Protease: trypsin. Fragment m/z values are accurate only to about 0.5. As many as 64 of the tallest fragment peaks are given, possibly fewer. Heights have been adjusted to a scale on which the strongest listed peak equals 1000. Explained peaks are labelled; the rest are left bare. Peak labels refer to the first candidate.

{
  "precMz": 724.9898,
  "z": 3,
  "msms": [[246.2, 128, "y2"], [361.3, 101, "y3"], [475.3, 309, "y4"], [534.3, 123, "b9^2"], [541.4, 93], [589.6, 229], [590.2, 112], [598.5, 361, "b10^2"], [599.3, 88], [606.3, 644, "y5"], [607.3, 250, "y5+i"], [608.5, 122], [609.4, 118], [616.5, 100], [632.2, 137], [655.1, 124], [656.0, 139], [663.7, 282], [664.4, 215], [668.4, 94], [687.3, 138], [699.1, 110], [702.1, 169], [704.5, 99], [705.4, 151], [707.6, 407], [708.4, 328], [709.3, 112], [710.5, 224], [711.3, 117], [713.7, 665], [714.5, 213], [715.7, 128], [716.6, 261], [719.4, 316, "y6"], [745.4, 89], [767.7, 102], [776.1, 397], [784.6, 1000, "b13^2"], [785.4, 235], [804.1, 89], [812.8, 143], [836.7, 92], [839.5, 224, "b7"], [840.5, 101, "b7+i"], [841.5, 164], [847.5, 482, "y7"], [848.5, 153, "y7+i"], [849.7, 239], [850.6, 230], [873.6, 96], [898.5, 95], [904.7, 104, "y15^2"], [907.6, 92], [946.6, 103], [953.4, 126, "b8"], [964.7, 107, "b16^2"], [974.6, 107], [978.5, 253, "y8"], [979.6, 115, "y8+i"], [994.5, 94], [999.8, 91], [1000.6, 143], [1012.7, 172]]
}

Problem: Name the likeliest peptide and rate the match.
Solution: {"HEVDQVMNNQMQIMNDAR": 0.99}

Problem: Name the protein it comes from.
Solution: Protein ERGIC-53 (CGI_10020769, K1Q3U3), residues 381 to 398 (other genes whose proteins hold it: 1).